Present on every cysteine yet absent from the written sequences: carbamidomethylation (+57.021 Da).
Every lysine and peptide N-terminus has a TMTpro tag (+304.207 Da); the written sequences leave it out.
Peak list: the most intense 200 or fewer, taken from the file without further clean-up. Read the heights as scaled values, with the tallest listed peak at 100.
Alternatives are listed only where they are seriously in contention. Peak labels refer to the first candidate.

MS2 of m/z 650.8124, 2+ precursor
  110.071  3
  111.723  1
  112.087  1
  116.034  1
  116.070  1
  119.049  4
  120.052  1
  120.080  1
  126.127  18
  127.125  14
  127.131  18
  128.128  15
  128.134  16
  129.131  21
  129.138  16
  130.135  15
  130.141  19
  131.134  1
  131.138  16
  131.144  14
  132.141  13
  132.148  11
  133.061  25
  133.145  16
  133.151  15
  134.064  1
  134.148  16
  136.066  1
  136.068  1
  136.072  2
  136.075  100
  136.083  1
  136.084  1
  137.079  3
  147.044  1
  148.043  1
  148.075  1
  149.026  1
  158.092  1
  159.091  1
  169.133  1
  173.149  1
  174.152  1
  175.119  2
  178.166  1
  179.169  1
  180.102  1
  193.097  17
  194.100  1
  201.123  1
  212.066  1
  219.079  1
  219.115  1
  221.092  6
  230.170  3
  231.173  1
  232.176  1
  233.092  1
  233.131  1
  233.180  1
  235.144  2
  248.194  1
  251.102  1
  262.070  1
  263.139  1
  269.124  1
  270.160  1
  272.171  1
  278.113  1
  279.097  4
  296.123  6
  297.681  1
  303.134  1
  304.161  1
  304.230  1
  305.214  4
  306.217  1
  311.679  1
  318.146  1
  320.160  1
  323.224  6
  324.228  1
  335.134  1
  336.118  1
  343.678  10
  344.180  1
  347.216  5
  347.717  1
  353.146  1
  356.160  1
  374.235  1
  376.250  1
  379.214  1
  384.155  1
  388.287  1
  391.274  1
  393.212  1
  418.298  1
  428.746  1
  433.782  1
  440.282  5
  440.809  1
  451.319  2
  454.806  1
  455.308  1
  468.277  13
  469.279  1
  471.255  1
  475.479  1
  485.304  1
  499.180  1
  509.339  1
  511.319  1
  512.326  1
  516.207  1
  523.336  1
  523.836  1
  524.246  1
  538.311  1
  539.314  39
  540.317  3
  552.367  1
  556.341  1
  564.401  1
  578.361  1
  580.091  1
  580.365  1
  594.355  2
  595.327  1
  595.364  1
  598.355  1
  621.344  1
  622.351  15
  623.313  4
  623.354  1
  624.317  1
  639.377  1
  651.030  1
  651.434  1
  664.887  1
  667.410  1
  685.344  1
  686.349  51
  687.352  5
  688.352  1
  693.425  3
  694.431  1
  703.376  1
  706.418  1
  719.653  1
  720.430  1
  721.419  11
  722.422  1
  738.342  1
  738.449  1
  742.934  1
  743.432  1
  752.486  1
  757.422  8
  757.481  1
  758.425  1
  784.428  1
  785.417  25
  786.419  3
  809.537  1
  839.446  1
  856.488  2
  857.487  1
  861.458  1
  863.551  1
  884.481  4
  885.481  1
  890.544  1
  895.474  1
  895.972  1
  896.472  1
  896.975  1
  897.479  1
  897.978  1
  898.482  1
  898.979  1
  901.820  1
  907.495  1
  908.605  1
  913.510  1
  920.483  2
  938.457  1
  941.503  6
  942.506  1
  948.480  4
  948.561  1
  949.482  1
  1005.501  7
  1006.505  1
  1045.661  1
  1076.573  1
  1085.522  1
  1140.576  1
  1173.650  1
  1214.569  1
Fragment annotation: y2 = 296.123; y3 = 353.146; y4 = 516.207; b1 = 468.277; b2 = 539.314; b3 = 686.349; b4 = 785.417; b5 = 948.480; b6 = 1005.501; y1-NH3 = 116.034; y2-H2O = 278.113; y2-NH3 = 279.097; y3-H2O = 335.134; y3-NH3 = 336.118; y4-NH3 = 499.180; b3-CH4SO = 622.351; b4-CH4SO = 721.419; b5-CH4SO = 884.481; b6-CH4SO = 941.503; a1 = 440.282; a2 = 511.319; a4 = 757.422; a5 = 920.483; internal YG-CO = 193.097; internal AM[Oxidation] = 219.079; internal YG = 221.092; internal VY-CO = 235.144; internal VY = 263.139; internal AM[Oxidation]V = 318.146; internal VYG = 320.160; internal YGY = 384.155; Y immonium = 136.075; cleaved tag = 305.214; reporter ion = 126.127; reporter ion = 127.125; reporter ion = 127.131; reporter ion = 128.128; reporter ion = 128.134; reporter ion = 129.131; reporter ion = 129.138; reporter ion = 130.135; reporter ion = 130.141; reporter ion = 131.134; reporter ion = 131.138; reporter ion = 131.144; reporter ion = 132.141; reporter ion = 132.148; reporter ion = 133.145; reporter ion = 133.151; reporter ion = 134.148; Y immonium iso1 = 137.079; internal YG-CO iso1 = 194.100; cleaved tag iso1 = 306.217; b1 iso1 = 469.279; a2 iso1 = 512.326; b2 iso1 = 540.317; b3-CH4SO iso1 = 623.354; b3 iso1 = 687.352; b3 iso2 = 688.352; b4-CH4SO iso1 = 722.422; a4 iso1 = 758.425; b4 iso1 = 786.419; b5-CH4SO iso1 = 885.481; b6-CH4SO iso1 = 942.506; b5 iso1 = 949.482; b6 iso1 = 1006.505
Top hit: YAM[Oxidation]VYGYN
How sure: high
Molecular formula: C54[13C]7H86N10[15N]2O17S | Theoretical neutral mass: 1299.6130 Da | Cleavages seen: 6 of 7 | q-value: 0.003 | Organism: Homo sapiens | Residues whose order the peaks leave open: Y7-N8

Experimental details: Taxonomy: Homo sapiens. Proteolysis: trypsin. Data were collected with HCD fragmentation on Orbitrap Exploris 480.